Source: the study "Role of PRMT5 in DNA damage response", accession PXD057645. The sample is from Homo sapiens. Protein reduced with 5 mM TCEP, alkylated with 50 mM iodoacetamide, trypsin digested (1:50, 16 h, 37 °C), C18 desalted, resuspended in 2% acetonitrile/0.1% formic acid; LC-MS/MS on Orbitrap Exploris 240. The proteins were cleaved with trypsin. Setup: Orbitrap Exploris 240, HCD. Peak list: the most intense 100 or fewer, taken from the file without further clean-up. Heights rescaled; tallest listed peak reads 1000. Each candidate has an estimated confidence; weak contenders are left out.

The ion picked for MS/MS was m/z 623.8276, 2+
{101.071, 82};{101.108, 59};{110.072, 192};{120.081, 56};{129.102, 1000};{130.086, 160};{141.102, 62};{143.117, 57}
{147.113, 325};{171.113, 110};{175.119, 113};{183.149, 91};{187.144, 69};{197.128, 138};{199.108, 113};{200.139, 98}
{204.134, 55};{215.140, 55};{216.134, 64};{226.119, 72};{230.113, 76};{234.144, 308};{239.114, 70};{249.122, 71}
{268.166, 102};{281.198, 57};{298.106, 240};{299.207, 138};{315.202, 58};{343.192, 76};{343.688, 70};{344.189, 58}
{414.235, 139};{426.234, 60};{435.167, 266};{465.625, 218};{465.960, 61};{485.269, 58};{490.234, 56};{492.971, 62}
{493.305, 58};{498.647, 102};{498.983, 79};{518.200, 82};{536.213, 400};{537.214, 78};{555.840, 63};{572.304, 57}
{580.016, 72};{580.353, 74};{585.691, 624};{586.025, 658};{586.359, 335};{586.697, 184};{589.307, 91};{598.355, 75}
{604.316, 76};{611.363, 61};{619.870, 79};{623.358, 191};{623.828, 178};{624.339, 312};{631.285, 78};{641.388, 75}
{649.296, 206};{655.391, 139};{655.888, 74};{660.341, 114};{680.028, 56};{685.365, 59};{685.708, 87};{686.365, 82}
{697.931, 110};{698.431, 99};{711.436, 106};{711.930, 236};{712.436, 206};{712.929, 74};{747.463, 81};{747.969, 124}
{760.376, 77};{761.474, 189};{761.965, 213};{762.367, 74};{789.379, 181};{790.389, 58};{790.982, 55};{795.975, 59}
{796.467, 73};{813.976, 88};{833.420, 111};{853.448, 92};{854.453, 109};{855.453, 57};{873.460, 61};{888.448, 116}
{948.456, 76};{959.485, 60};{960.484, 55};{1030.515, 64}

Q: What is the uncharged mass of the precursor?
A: Applying (m/z − 1.00728) × 2 yields 1245.641 Da.

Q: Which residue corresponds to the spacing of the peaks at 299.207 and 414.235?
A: The two peaks differ by 115.028; this matches aspartate (D), residue mass 115.027.

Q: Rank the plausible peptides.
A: {"KAVDALLTHC[Trioxidation]K": "90%"}

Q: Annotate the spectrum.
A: y1 = 147.113; y2 = 298.106; y3 = 435.167; y4 = 536.213; y5 = 649.296; y7 = 833.420; y8 = 948.456; b2 = 200.139; b3 = 299.207; b4 = 414.235; b5 = 485.269; b6 = 598.355; b7 = 711.436; y1-H2O = 129.102; y1-NH3 = 130.086; y4-H2O = 518.200; y5-H2O = 631.285; b3-H2O = 281.198; a1 = 101.108; precursor++ = 623.828; imm. H = 110.072; y4 M+1 = 537.214

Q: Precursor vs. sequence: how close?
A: Compared with the calculated m/z (623.8266), the error amounts to +1.5 ppm.

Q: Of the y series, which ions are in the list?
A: y1, y2, y3, y4, y5, y7 and y8.

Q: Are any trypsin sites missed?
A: The chain stayed uncut after K1, which makes 1.

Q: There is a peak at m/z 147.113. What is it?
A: m/z: 147.113 | Ion: y1 | Description: the last residue (K), charge 1+